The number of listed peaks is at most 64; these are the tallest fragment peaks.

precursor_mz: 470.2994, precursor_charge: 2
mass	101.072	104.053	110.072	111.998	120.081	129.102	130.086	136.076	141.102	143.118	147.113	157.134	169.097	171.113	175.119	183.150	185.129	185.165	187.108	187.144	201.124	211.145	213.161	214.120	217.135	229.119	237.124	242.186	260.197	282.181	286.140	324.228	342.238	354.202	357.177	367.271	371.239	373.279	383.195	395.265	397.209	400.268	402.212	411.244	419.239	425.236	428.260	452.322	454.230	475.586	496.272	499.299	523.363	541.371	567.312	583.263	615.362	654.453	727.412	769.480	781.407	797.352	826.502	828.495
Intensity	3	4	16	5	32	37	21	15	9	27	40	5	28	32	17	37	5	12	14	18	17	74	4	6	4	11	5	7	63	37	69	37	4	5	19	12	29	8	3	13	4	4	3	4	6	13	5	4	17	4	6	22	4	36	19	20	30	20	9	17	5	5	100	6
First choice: IGDIAPLLK
Confidence in the match: confident, 99%
Molecular formula: C44H78N10O12
Monoisotopic mass: 938.5801 Da
Precursor error: +4.4 ppm
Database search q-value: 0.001
From protein: DHH super, subfamily 1 (TPE_2315, S6A915)
Annotation:
129.102 y1-H2O
130.086 y1-NH3
143.118 a2
147.113 y1
171.113 b2
242.186 y2-H2O
260.197 y2
282.181 internal IAP
286.140 b3
324.228 internal PLL
357.177 internal GDIA
373.279 y3
395.265 internal IAPL
397.209 internal DIAP
452.322 y4-H2O
541.371 y5
567.312 b6
654.453 y6
769.480 y7
826.502 y8

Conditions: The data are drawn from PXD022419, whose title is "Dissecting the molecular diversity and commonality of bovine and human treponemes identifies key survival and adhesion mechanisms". Protein cleavage by trypsin. These spectra were measured on Q Exactive.